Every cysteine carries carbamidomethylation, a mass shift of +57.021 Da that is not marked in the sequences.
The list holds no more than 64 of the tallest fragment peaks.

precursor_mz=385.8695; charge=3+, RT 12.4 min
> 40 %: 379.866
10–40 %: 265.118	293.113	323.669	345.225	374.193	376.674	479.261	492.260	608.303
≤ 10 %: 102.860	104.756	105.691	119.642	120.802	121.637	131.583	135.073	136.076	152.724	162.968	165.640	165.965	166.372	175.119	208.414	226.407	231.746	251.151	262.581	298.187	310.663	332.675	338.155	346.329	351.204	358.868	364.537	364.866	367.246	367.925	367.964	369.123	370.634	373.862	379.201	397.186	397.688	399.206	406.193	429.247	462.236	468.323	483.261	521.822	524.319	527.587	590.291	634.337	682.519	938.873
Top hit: IHTPSQM[Oxidation]GIR (fairly confident, 95%)
Modifications: oxidation on M7
Theoretical neutral mass: 1154.5866 Da
Intensity explained: 41%
Backbone bonds with an ion: 5 of 9
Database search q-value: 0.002
Species: Staphylococcus aureus
Precursor neutral mass: 1154.587 Da
Fragment assignments:
| m/z | ion |
|---|---|
| 379.866 | p-H2O+++ |
| 323.669 | b(6)-H2O++ |
| 492.260 | y(4) |
| 345.225 | y(3) |
| 175.119 | y(1) |
| 310.663 | y(5)++ |
| 406.193 | b(7)++ |
| 364.537 | p-CH4SO+++ |
| 397.688 | b(7)-H2O++ isotope |
| 397.186 | b(7)-H2O++ |
| 332.675 | b(6)++ |
| 251.151 | b(2) |

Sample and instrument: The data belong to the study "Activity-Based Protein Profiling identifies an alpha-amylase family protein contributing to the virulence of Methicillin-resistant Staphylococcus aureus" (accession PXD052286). Sample origin: Staphylococcus aureus. Sample details: strain: USA300 JE2; material: cells; medium: tryptic soy agar with 100 mM MgCl2; time: 24 h growth; extract: streptavidin enrichment of probe-labelled proteins. The peptides come from proteins digested with trypsin. How were the spectra acquired? On LTQ Orbitrap, using CID.